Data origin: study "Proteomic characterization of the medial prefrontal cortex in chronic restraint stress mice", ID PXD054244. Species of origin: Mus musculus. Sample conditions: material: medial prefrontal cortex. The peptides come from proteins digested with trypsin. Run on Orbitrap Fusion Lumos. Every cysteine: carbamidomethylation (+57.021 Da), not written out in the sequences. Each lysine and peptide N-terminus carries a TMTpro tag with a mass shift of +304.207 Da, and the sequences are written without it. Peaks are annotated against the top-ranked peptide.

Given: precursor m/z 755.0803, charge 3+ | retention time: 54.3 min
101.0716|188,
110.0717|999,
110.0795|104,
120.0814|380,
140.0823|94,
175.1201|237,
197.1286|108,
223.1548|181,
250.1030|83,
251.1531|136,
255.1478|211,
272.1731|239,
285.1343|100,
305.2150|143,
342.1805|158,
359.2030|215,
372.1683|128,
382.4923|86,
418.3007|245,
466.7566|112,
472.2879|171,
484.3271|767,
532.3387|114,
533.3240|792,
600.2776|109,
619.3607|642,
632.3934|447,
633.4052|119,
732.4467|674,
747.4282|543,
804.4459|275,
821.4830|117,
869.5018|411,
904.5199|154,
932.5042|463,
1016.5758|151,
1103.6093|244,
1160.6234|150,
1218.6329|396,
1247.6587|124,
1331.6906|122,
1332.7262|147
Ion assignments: immonium H 110.0717, b2 533.3240, y6 732.4467, y5 619.3607, b4 747.4282, b6 932.5042, b3 632.3934, y7 869.5018, y10 1218.6329, immonium F 120.0814, b5 804.4459, b1 418.3007, y9 1103.6093, y2 272.1731, y1 175.1201, y3 359.2030, y2-NH3 255.1478, immonium Q 101.0716, internal HL-CO 223.1548, y4 472.2879, y3-NH3 342.1805, y8 1016.5758, b8 1160.6234, tag ion 305.2150, internal HL 251.1531, internal SFH 372.1683, b9 1247.6587, y11 1331.6906, internal FH 285.1343
Proposed sequence: LDVDGQIDSFHLFLSPR (90%)
Mods: only the fixed ones | Cleavages seen: 16 of 16 | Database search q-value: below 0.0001 | Protein: Autophagy-related protein 2 homolog B (Atg2b, Q80XK6) | Residues: 309-325 | Precursor neutral mass: 2262.219 Da